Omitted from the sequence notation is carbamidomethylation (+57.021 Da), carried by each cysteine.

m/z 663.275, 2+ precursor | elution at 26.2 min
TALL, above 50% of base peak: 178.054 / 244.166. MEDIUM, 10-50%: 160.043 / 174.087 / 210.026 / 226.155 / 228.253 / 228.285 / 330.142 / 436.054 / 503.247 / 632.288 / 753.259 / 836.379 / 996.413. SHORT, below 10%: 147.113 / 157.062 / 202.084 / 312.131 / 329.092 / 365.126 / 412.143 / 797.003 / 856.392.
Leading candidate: NSQCGFEGSDPK
Posterior probability: 99%
Modifications: only the fixed ones; Formula: C53H80N16O22S; Calculated monoisotopic mass: 1324.5354 Da; Share of listed intensity explained: 49%; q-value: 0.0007; Source protein: CLIP domain-containing serine protease (LOC112454675, A0A6J1PRK8); Protein positions: 65-76; Measured neutral mass: 1324.535 Da
Assigned peaks: 147.113 y1, 174.087 a2, 202.084 b2, 226.155 y2-H2O, 244.166 y2, 312.131 b3-H2O, 330.142 b3, 503.247 y5, 632.288 y6, 836.379 y8, 996.413 y9

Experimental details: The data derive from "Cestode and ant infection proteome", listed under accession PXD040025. Source species: Temnothorax nylanderi. Proteins were cut into peptides with trypsin. Measured on Q Exactive HF (HCD).